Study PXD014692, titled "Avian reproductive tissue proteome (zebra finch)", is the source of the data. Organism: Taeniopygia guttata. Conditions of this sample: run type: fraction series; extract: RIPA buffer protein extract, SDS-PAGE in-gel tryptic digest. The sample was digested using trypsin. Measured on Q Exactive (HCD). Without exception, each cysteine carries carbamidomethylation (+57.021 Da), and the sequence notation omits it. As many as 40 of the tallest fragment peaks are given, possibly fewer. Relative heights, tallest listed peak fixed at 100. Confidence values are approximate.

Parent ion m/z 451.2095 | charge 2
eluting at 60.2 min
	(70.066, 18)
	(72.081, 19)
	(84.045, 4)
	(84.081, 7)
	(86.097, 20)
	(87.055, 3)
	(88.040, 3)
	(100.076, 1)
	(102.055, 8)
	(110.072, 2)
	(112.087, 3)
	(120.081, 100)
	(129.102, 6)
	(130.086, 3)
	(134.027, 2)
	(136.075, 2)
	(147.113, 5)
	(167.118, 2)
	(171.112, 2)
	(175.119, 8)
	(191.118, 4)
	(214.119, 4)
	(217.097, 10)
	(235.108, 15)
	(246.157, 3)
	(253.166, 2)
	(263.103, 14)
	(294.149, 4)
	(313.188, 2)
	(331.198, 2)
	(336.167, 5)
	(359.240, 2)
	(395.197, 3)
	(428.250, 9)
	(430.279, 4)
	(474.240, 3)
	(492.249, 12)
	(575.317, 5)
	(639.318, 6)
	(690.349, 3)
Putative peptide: FDFPTM[+15.9949]K
Conf.: almost certain, 99%
Elemental formula: C42H60N8O12S
Explained intensity: 66%
Cleavages seen: 5 of 6
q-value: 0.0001
Neutral mass: 900.404 Da
Residues whose order the peaks leave open: F1-D2
Peak identities: 147.113 y1 | 294.149 y2 | 395.197 y3 | 492.249 y4 | 639.318 y5 | 263.103 b2 | 129.102 y1-H2O | 130.086 y1-NH3 | 331.198 y3-CH4SO | 428.250 y4-CH4SO | 474.240 y4-H2O | 575.317 y5-CH4SO | 690.349 y6-CH4SO | 235.108 a2 | 70.066 imm P | 84.081 imm K-NH3 | 88.040 imm D | 120.081 imm F